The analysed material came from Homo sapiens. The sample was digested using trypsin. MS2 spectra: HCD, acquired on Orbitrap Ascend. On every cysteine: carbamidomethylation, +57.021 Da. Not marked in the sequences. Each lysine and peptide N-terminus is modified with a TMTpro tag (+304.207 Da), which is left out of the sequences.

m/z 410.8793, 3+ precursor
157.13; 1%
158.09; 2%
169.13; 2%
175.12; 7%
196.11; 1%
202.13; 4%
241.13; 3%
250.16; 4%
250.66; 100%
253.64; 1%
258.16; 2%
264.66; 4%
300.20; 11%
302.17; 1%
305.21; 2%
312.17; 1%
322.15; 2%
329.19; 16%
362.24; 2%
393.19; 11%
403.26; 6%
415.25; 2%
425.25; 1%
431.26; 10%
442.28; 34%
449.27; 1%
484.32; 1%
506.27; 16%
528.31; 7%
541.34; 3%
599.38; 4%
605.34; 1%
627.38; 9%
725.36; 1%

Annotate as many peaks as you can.
158.09: y1-17, 175.12: y1, 253.64: y4^2, 258.16: y2-64, 305.21: whole tag, 322.15: y2, 329.19: y3-64, 362.24: b1, 393.19: y3, 431.26: b2-98, 442.28: y4-64, 506.27: y4, 528.31: b3-98, 541.34: y5-64, 605.34: y5, 627.38: b4-98, 725.36: b4

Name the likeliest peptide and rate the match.
GS(ph)PVLAM(ox)R
How sure: 99%